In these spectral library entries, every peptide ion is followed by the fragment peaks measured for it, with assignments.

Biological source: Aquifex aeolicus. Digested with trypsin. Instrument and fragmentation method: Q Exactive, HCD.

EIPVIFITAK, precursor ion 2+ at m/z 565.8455
[
• [154.0495,47]
• [155.0815,45]
• [157.1336,55]
• [159.0913,69]
• [169.1334,607]
• [171.1124,188]
• [173.1286,73]
• [175.1190,257]
• [183.1489,77]
• [185.0915,62]
• [185.1647,147]
• [187.1440,63]
• [197.1286,464]
• [199.1804,211]
• [201.1237,138] (y2-NH3)
• [213.0875,144]
• [213.1599,81]
• [215.1389,587] (a2)
• [217.1367,167]
• [227.1750,52]
• [228.1348,47]
• [229.1181,85]
• [243.1338,107] (b2)
• [249.1582,46]
• [257.1323,119]
• [258.1450,52]
• [260.1962,46]
• [284.1968,59]
• [300.1555,49]
• [302.1518,189]
• [310.2130,105] (internal IPV)
• [319.1979,75] (y3)
• [356.1806,76]
• [415.2366,60]
• [441.7953,177]
• [444.7812,299] (y8 2+)
• [457.2806,86] (internal PVIF)
• [530.2582,54]
• [546.2871,145]
• [556.8100,58]
• [573.2576,45]
• [577.2964,67]
• [579.3528,177] (y5)
• [590.2912,64]
• [641.3406,141]
• [659.3661,122]
• [673.8481,113]
• [675.3698,45]
• [685.4611,130]
• [686.4671,178]
• [692.4333,526] (y6)
• [703.3832,67]
• [716.3927,1000]
• [730.3862,95]
• [754.4246,49]
• [785.5366,51]
• [790.4120,92]
• [791.5071,167] (y7)
• [829.4780,495]
• [882.5834,101]
• [888.5547,385] (y8)
• [889.5709,170]
• [904.4725,49]
• [960.5217,193]
]
Conf.: 99%

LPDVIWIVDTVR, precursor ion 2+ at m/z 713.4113
[
• [159.0911,22] (immonium W)
• [175.1188,59] (y1)
• [183.1490,81] (a2)
• [185.0917,27] (internal PD-CO)
• [185.1646,41] (internal VI-CO)
• [187.1074,19] (internal DV-CO)
• [201.1219,11] (internal TV)
• [204.1341,25]
• [207.1125,88]
• [211.1436,68] (b2)
• [213.0865,257] (internal PD)
• [213.1590,32] (internal VI)
• [215.1027,18] (internal DV)
• [233.1634,11]
• [235.1073,170]
• [247.1424,13]
• [261.1579,14]
• [272.1732,15] (internal IW-CO)
• [274.1858,14] (y2)
• [284.1612,46]
• [300.1698,30] (internal IW)
• [303.1682,11]
• [308.1590,15] (b3-H2O)
• [312.1548,448] (internal PDV)
• [326.1703,257] (b3)
• [328.1857,22] (internal DVI)
• [348.1911,152]
• [375.2342,135] (y3)
• [379.2325,12]
• [396.2574,11]
• [397.2440,293] (a4)
• [413.2529,15] (internal IWI)
• [414.2701,164]
• [425.2386,386] (b4)
• [447.2610,24]
• [490.2621,66] (y4)
• [510.3282,104] (a5)
• [514.2637,12] (internal DVIW)
• [515.3226,34]
• [538.3243,71] (b5)
• [583.3236,37]
• [589.3297,223] (y5)
• [611.3174,65] (internal PDVIW)
• [646.3619,25]
• [656.8662,48] (y11 2+)
• [669.3453,11]
• [680.4078,11]
• [696.4120,26]
• [702.4131,350] (y6)
• [724.4020,51] (b6)
• [733.3895,96]
• [832.4588,76]
• [837.4761,14]
• [871.4597,20] (y7-NH3)
• [888.4918,1000] (y7)
• [961.5202,11]
• [979.5259,146]
• [995.5245,12]
• [1001.5753,537] (y8)
• [1078.5927,53]
• [1100.6436,137] (y9)
• [1191.6702,18]
• [1215.6714,246] (y10)
• [1312.7217,77] (y11)
]
Conf.: 99%

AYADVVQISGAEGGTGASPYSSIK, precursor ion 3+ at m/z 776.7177
[
• [185.1646,307]
• [207.1126,642] (a2)
• [213.1588,180]
• [214.1188,608]
• [214.1524,122]
• [215.1388,347]
• [216.0963,149] (internal SGA)
• [227.1016,124]
• [228.1328,195]
• [235.1076,496] (b2)
• [241.1550,286]
• [243.1335,481]
• [258.1437,156] (internal ISG)
• [286.1376,187] (internal ADV)
• [306.1417,154] (b3)
• [312.1527,219]
• [350.1311,140] (internal YAD)
• [355.1952,136]
• [421.1674,299] (b4)
• [434.2578,208] (y4)
• [449.1968,137]
• [463.2564,273]
• [464.2576,421]
• [492.2407,165] (a5)
• [520.2376,440] (b5)
• [532.2668,149]
• [600.3290,785]
• [619.3082,239] (b6)
• [620.2952,212]
• [628.2874,201]
• [657.3521,314]
• [694.3795,778] (y6)
• [706.8761,200]
• [712.3905,169]
• [747.3693,229] (b7)
• [761.3841,202]
• [781.4077,739] (y7)
• [837.8936,143]
• [852.4470,262] (y8)
• [874.4969,243]
• [908.4092,176]
• [909.4619,956] (y9)
• [911.4542,144]
• [926.3996,159]
• [997.5315,362]
• [998.5181,190]
• [1010.5018,199] (y10)
• [1021.5146,126]
• [1022.4911,172]
• [1067.5242,212] (y11)
• [1082.4907,128]
• [1102.5785,129]
• [1106.5300,213] (y12-H2O)
• [1122.5482,238]
• [1123.5525,402]
• [1124.5575,634] (y12)
• [1199.6510,1000]
• [1235.5895,127] (y13-H2O)
• [1253.5674,128]
• [1309.6567,310]
• [1313.6737,220]
• [1340.5918,164]
• [1450.6570,157] (y16-H2O)
• [1451.6589,161] (y16-NH3)
]
Conf.: 99%